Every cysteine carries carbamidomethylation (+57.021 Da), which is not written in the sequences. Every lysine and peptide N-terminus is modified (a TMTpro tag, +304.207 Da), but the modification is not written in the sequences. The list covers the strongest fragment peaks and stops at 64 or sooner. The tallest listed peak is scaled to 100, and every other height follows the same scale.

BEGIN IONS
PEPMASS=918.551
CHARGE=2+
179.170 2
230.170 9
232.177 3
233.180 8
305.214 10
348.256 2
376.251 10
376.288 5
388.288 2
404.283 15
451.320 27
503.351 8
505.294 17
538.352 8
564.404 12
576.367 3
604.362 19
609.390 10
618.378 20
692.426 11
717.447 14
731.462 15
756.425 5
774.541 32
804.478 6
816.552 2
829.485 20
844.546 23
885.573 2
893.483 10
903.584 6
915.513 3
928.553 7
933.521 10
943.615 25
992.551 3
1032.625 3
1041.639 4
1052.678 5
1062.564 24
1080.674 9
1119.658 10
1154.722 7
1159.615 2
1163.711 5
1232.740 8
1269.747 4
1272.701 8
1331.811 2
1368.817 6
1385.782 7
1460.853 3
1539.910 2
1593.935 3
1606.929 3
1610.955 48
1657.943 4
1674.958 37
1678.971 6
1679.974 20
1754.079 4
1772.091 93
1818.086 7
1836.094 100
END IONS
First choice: no confident match

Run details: Sample organism: Python bivittatus. The sample: material: heart ventricle tissue; mixed: pooled feeding timepoints (TMT multiplex). Digest: trypsin. Which instrument? Q Exactive HF-X. Note that fragments of known charge are reported as if singly charged.